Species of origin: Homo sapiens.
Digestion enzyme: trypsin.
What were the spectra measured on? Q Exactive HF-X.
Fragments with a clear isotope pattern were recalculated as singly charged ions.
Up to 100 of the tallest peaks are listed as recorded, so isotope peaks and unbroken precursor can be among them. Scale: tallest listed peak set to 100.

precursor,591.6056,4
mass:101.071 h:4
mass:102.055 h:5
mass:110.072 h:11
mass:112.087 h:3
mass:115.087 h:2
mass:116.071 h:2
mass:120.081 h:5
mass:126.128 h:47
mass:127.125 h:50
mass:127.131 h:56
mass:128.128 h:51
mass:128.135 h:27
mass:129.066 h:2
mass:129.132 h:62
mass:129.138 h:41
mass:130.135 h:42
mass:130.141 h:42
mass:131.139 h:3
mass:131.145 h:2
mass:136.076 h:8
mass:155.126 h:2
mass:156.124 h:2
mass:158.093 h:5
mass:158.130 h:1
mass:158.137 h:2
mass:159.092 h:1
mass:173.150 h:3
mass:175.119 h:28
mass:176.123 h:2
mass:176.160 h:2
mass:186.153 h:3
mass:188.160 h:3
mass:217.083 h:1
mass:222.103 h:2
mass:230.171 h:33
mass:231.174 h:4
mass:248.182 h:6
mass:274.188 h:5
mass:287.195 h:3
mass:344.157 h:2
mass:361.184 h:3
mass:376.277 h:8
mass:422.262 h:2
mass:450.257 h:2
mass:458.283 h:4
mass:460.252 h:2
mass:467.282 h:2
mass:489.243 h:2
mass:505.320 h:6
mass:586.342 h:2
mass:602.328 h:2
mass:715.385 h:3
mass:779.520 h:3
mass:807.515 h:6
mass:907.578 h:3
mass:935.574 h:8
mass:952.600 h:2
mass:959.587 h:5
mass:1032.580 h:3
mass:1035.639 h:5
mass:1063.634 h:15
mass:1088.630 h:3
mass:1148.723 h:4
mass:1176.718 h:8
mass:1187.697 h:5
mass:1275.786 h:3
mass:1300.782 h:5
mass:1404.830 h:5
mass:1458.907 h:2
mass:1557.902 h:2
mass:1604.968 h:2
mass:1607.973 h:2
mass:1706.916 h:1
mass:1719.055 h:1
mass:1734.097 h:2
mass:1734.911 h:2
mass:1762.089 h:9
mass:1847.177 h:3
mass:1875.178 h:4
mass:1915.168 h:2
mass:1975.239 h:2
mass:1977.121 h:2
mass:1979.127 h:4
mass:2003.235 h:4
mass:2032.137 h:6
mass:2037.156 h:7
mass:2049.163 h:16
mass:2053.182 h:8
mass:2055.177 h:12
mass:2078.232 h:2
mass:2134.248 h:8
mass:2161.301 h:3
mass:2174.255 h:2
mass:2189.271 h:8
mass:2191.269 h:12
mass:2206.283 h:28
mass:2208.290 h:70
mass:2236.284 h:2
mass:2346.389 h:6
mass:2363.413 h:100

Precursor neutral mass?
2362.393 Da = 4 × (m/z − 1.00728).

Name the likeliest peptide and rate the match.
[TMT6plex]-GYK[TMT6plex]QQLVEK[TMT6plex]LQGER
Confidence in the match: 99%

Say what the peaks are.
101.071 immonium Q, 102.055 immonium E, 112.087 immonium R-NH3, 126.128 reporter ion, 127.125 reporter ion, 127.131 reporter ion, 128.128 reporter ion, 128.135 reporter ion, 129.132 reporter ion, 129.138 reporter ion, 130.135 reporter ion, 130.141 reporter ion, 131.139 reporter ion, 131.145 reporter ion, 136.076 immonium Y, 158.093 y1-NH3, 175.119 y1, 176.123 y1 iso1, 230.171 cleaved tag, 231.174 cleaved tag iso1, 287.195 b1, 344.157 y3-NH3, 361.184 y3, 422.262 a2, 450.257 b2, 489.243 y4, 602.328 y5, 779.520 a3, 807.515 b3, 907.578 a4, 935.574 b4, 959.587 y6, 1035.639 a5, 1063.634 b5, 1088.630 y7, 1148.723 a6, 1176.718 b6, 1187.697 y8, 1275.786 b7, 1300.782 y9, 1404.830 b8, 1734.097 a9, 1762.089 b9, 1847.177 a10, 1875.178 b10, 1975.239 a11, 2003.235 b11, 2363.413 precursor

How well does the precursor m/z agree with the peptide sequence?
m/z calculated: 591.6058. Resulting error: -0.3 ppm.

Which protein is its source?
Cell division cycle and apoptosis regulator protein 1 (CCAR1, Q8IX12), residues 592 to 605.